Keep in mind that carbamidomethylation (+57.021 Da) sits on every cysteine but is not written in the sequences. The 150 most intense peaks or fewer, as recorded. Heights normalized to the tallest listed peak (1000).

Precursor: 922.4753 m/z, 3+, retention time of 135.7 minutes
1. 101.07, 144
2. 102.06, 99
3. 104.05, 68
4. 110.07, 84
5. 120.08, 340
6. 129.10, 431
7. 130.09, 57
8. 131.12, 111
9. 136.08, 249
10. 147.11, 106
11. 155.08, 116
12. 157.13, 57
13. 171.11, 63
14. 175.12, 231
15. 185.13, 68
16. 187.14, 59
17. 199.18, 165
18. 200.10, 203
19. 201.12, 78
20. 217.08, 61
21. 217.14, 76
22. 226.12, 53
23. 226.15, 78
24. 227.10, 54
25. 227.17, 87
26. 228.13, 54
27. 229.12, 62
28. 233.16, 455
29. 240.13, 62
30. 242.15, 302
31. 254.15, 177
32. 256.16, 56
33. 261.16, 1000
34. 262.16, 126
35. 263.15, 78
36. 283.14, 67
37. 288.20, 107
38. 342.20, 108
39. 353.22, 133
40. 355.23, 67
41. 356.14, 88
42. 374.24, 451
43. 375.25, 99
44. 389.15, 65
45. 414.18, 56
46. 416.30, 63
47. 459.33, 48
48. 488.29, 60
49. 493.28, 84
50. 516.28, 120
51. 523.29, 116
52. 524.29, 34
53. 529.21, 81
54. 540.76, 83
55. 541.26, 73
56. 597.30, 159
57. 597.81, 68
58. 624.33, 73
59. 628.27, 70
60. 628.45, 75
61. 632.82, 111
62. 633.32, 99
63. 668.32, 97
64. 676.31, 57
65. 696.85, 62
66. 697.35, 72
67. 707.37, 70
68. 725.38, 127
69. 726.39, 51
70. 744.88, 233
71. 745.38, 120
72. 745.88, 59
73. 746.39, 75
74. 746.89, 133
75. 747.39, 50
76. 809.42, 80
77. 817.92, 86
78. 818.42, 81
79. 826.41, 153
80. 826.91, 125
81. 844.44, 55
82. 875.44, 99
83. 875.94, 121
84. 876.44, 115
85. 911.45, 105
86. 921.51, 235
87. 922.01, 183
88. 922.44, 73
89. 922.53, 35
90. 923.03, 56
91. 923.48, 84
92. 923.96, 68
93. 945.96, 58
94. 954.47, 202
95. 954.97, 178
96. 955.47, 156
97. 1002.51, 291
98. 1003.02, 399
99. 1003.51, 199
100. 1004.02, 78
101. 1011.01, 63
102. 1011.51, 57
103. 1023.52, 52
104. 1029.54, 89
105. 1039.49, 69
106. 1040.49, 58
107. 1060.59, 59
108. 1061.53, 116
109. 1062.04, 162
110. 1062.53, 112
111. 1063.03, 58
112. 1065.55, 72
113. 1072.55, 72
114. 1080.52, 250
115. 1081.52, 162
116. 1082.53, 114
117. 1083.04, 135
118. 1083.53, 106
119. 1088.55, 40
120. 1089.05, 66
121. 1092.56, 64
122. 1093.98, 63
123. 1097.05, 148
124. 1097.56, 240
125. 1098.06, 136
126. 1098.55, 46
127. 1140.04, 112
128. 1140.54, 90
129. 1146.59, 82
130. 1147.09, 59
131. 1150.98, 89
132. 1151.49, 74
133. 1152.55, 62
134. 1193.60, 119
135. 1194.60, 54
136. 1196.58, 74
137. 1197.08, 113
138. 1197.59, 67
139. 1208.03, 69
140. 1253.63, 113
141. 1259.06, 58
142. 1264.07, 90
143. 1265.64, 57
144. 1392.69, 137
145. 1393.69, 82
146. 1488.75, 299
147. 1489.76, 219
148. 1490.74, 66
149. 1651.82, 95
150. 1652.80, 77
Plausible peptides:
  IFLIDCPGVVYPSEDSETDIVLKGV, strong
Monoisotopic mass: 2764.3881 Da
Precursor error: +5.8 ppm
Backbone bonds with an ion: 9 of 24
Protein: Nucleolar GTP-binding protein 2 (GNL2, Q13823)
Location: 357-381
Protein's organism: Homo sapiens
Measured neutral mass: 2764.404 Da
Residues whose order the peaks leave open: I1-F2, D5-C6, P7-V9, P12-D15, S16-D19, I20-V25
Ion assignments: 102.06 (E immonium), 120.08 (F immonium), 136.08 (Y immonium), 233.16 (a2), 254.15 (internal PGV), 256.16 (internal GVV), 261.16 (b2), 262.16 (b2 13C), 342.20 (internal LID), 353.22 (internal PGVV), 374.24 (b3), 375.25 (b3 13C), 389.15 (internal IDC), 414.18 (internal CPGV), 516.28 (internal PGVVY), 628.45 (y6), 744.88 (y14 2+), 745.38 (y14 2+ 13C), 745.88 (y14 2+ 13C2), 746.39 (y14 2+ 13C3), 826.41 (y15 2+), 826.91 (y15 2+ 13C), 875.94 (y16 2+), 876.44 (y16 2+ 13C), 1002.51 (y19 2+), 1003.02 (y19 2+ 13C), 1003.51 (y19 2+ 13C2), 1004.02 (y19 2+ 13C3), 1060.59 (y10), 1140.04 (y21 2+), 1140.54 (y21 2+ 13C), 1196.58 (y22 2+), 1197.08 (y22 2+ 13C), 1197.59 (y22 2+ 13C2), 1488.75 (y14), 1489.76 (y14 13C), 1651.82 (y15)

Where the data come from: The biological material was derived from Homo sapiens. Experimental condition: method: strong cation exchange fractionation; extract: strong cation exchange peptide fraction; fraction: SCX fraction 5. Precursor fragmentation: HCD.